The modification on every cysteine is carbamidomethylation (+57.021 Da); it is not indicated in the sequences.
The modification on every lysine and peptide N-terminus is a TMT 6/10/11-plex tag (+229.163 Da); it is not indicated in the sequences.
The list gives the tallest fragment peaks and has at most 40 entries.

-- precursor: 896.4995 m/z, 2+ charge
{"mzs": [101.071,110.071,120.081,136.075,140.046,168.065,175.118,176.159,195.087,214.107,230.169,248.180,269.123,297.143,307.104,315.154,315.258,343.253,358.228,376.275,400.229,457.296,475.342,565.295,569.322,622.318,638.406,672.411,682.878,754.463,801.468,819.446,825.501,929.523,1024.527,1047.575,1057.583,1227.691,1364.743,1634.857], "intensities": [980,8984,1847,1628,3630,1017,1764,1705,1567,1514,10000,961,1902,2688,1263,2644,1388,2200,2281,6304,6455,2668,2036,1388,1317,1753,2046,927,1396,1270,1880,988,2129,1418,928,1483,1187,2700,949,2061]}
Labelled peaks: {"y1": 376.275, "b1": 343.253, "b4": 672.411, "a1": 315.258, "Imm-Q": 101.071, "intact tag": 230.169}
Leading candidate: ILSEMLNEQEK
Certainty: fairly high
Not ruled out: -
Error: -0.5 ppm
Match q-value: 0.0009
Protein match: Protein zwilch (NEMVEDRAFT_v1g246928, A7SRF7)
Protein positions: 322-332
Protein's organism: Nematostella vectensis
Neutral mass: 1790.984 Da

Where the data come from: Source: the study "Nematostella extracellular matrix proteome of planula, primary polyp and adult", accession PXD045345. Sample origin: Nematostella vectensis. Experimental condition: material: decellularized mesoglea (extracellular matrix). The digestion used trypsin. Instrument used: Q Exactive.